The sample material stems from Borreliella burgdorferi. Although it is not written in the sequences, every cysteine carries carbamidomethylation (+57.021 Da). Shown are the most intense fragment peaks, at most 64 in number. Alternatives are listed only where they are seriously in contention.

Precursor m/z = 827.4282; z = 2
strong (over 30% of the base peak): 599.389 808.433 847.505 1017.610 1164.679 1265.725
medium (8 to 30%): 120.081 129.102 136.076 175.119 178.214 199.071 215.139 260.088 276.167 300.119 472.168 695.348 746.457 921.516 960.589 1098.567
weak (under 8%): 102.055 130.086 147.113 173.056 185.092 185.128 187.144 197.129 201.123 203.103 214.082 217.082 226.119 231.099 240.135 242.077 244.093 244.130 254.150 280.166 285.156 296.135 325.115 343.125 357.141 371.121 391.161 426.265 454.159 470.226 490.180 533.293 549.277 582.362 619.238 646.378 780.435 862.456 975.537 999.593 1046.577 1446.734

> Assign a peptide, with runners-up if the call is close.
N(deam)GSETFGLTFPLITR (0.99)

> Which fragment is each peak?
1017.610,y9
1164.679,y10
847.505,y7
599.389,y5
1265.725,y11
746.457,y6
960.589,y8
120.081,Imm-F
175.119,y1
199.071,internal SE-H2O
276.167,y2
215.139,internal LT
472.168,b5-H2O
260.088,b3
371.121,b4-H2O
242.077,b3-H2O
490.180,b5
217.082,internal SE
203.103,internal ET-CO
582.362,y5-NH3
187.144,internal LT-CO
102.055,Imm-E
173.056,b2
619.238,b6-H2O
999.593,y9-H2O
197.129,internal LT-H2O
231.099,internal ET

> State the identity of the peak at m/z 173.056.
The ion observed at m/z 173.056 is b2. It represents the first 2 residues (NG), charge 1+.

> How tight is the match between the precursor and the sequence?
The calculated value is m/z 827.4278, and the resulting error is +0.5 ppm.

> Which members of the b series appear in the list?
b2, b3 and b5.